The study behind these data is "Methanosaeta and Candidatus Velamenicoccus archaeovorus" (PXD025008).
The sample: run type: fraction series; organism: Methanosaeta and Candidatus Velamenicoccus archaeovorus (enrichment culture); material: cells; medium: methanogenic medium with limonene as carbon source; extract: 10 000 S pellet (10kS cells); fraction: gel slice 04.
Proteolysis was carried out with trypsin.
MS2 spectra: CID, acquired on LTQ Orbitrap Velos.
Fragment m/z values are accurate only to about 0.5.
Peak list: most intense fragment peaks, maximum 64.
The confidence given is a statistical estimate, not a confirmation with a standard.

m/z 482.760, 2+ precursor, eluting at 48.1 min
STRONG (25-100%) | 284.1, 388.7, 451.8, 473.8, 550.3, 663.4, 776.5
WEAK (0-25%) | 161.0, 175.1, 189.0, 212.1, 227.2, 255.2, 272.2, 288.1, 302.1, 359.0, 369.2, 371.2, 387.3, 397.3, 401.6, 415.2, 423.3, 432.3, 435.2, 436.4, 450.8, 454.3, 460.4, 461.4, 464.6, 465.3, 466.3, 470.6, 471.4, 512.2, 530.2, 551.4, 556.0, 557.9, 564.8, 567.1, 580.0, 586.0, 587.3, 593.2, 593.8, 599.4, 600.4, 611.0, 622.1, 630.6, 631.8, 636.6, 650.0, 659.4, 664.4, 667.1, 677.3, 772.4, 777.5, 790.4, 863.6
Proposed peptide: TSLLDM[+15.9949]IR (confidence 0.99)
PTMs: oxidation on M6
Elemental formula: C40H73N11O14S
Intensity explained: 77%
Order taken from the database: none
Marked peaks: 175.1 -> y1, 288.1 -> y2, 435.2 -> y3, 550.3 -> y4, 663.4 -> y5, 776.5 -> y6, 388.7 -> y6^2, 863.6 -> y7, 432.3 -> y7^2, 189.0 -> b2, 302.1 -> b3, 415.2 -> b4, 530.2 -> b5, 677.3 -> b6, 790.4 -> b7, 284.1 -> b3-H2O, 397.3 -> b4-H2O, 512.2 -> b5-H2O, 659.4 -> b6-H2O, 772.4 -> b7-H2O, 161.0 -> a2, 387.3 -> a4, 473.8 -> parent-H2O^2, 436.4 -> y3+i, 551.4 -> y4+i, 664.4 -> y5+i, 777.5 -> y6+i